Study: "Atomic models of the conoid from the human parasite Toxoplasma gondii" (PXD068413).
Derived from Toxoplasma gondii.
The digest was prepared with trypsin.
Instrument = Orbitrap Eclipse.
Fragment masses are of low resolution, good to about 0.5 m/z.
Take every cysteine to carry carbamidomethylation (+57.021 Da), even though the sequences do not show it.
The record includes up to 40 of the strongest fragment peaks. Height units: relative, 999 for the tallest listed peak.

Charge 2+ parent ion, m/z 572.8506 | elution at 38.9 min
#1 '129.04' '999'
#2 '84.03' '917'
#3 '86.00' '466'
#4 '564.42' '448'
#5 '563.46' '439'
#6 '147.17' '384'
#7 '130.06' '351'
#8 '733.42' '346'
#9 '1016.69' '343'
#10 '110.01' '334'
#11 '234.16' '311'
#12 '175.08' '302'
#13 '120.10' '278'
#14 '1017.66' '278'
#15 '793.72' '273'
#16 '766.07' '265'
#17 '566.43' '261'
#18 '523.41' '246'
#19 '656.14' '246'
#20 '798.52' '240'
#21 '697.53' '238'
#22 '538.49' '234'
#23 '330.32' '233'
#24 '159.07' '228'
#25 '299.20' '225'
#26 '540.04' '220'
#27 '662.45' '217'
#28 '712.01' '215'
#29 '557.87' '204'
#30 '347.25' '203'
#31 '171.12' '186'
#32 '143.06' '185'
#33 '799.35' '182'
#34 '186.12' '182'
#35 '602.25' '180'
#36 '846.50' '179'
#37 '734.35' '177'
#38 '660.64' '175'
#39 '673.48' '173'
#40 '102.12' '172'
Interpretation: KGLLAVSELSK (secure)
Molecular formula: C51H93N13O16 | Precursor mass error: +0.3 ppm | Matched intensity: 36% | Cleavages seen: 9 of 10 | Protein: Phytanoyl-CoA dioxygenase (PhyH) superfamily protein (TGME49_313970, S8EXT4) | Protein positions: 724-734 | Observed mass: 1143.687 Da
Peak identities: [(86.00, "immonium L/I"), (147.17, "y1"), (186.12, "b2"), (234.16, "y2"), (299.20, "b3"), (330.32, "y3-NH3"), (347.25, "y3"), (563.46, "y5"), (662.45, "y6"), (733.42, "y7"), (734.35, "y7 isotope"), (798.52, "b8"), (846.50, "y8"), (1016.69, "y10"), (1017.66, "y10 isotope")]